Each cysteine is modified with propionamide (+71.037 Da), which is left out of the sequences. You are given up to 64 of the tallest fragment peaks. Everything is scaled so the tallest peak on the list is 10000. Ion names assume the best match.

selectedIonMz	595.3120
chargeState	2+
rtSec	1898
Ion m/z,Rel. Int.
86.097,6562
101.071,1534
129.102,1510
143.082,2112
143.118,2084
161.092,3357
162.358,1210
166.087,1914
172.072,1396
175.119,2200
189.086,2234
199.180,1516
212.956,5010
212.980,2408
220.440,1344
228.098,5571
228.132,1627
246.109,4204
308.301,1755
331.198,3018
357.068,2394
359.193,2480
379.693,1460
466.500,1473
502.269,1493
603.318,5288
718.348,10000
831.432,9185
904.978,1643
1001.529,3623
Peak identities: 175.119 [y1+], 502.269 [y4+], 603.318 [y5+], 718.348 [y6+], 831.432 [y7+], 1001.529 [y9+], 189.086 [b2+], 246.109 [b3+], 359.193 [b4+], 228.098 [b3-H2O+], 161.092 [a2+], 331.198 [a4+], 86.097 [immonium L/I], 101.071 [immonium Q]
ID: STGLLDTQQAR
Conf.: 0.99
Other possibilities: none close
Molecular formula: C48H84N16O19; Calculated mass: 1188.6099 Da; Backbone bonds with an ion: 7 of 10; From protein: Calcium regulated heat stable protein 1 (CARHSP1, A0AAA9TBX6); Protein positions: 34-44; Measured neutral mass: 1188.609 Da; Residues whose order the peaks leave open: S1-T2, Q8-A10

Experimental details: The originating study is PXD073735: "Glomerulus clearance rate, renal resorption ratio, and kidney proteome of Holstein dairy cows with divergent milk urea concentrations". Species sampled: Bos taurus. Recorded for this sample: strain: German Holstein; material: kidney cortex and medulla; medium: total mixed ration, 15% crude protein. For digestion, trypsin was used. The spectra were recorded on Q Exactive HF.